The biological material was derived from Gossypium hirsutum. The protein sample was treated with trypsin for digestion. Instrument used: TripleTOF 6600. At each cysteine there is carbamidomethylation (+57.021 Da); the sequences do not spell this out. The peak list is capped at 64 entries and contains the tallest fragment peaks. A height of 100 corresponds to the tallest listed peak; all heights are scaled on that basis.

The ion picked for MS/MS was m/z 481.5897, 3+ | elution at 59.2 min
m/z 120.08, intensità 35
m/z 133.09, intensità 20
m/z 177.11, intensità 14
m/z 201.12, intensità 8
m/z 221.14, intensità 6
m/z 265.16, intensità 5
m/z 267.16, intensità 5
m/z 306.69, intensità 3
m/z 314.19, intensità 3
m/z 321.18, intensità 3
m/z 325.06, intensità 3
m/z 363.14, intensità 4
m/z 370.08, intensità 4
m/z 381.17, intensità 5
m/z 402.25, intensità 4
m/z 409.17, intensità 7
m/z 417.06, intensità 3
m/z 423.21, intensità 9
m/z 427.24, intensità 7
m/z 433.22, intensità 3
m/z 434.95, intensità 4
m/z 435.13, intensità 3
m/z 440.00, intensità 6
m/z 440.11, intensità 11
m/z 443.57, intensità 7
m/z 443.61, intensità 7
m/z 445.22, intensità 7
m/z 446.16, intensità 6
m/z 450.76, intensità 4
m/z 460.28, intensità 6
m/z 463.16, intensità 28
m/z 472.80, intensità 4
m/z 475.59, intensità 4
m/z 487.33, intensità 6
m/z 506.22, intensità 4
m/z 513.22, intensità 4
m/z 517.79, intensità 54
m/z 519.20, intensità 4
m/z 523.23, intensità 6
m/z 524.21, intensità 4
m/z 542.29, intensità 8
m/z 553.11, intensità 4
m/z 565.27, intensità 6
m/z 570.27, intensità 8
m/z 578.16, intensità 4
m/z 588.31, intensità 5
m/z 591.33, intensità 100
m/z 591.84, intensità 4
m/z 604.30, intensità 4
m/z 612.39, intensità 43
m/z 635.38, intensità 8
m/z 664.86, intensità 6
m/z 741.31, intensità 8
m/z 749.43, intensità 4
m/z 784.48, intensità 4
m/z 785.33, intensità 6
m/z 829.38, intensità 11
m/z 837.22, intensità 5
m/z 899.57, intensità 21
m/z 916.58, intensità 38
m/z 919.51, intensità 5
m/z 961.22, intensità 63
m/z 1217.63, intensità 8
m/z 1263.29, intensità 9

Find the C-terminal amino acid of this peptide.
Arginine, symbol R.

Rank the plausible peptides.
GGFFDLGHPLLNR
Reliability: 99%
Next best: none in contention

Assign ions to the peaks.
120.08: immonium F, 306.69: y5^2+, 402.25: y3, 460.28: y8^2+, 475.59: precursor-H2O^3+, 517.79: y9^2+, 524.21: b5, 591.33: y10^2+, 612.39: y5, 664.86: y11^2+

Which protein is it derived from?
Outer envelope pore protein 16-2, chloroplastic isoform X1 (LOC107943364, A0ABM2YRX2), residues 20 to 32 (other genes whose proteins hold it: 1).

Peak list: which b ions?
b5.